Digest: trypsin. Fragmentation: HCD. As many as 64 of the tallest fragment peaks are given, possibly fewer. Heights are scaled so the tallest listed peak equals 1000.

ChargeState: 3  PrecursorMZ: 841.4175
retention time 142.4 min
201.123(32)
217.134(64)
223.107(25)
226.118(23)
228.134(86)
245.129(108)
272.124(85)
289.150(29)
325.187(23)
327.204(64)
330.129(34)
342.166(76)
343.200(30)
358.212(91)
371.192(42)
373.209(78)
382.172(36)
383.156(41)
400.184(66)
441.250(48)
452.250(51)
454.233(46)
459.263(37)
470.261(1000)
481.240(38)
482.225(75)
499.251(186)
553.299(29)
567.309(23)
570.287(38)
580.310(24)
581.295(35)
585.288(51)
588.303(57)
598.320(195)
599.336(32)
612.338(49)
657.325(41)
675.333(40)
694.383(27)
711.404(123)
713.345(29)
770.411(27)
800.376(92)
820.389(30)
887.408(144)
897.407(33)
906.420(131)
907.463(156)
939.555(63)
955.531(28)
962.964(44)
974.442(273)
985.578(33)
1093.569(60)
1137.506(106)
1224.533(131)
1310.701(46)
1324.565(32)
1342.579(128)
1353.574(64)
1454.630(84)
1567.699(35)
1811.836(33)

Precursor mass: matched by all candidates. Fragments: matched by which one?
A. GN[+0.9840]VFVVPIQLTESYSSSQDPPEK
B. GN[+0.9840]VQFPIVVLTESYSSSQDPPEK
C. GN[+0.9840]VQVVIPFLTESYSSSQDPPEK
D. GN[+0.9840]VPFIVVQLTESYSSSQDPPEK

C: GN[+0.9840]VQVVIPFLTESYSSSQDPPEK. Compare the matched b and y ions: 14 for A, 15 for B, 21 for C and 14 for D.

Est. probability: 98%
Labelled peaks: y4 470.26; y9 974.44; b6 598.32; b5 499.25; y8 887.41; y16²⁺ 906.42; y11 1224.53; b7 711.40; internal-PF 245.13; y10 1137.51; y7 800.38; internal-IPF 358.21; internal-VQ 228.13; b3 272.12; y13 1454.63; y3 373.21; b5-NH3 482.23; b4 400.18; internal-VQV 327.20; internal-PF-CO 217.13; y12 1353.57; internal-PFLTE 588.30; y4-H2O 452.25; y5 585.29; y17²⁺ 962.96; b4-NH3 383.16; internal-PFLTES 675.33; b5-H2O 481.24; internal-PFLT 459.26; b4-H2O 382.17; y14 1567.70; b6-NH3 581.30; y16 1811.84; y16-H2O²⁺ 897.41; y6 713.35; b9 955.53; b7-NH3 694.38; b6-H2O 580.31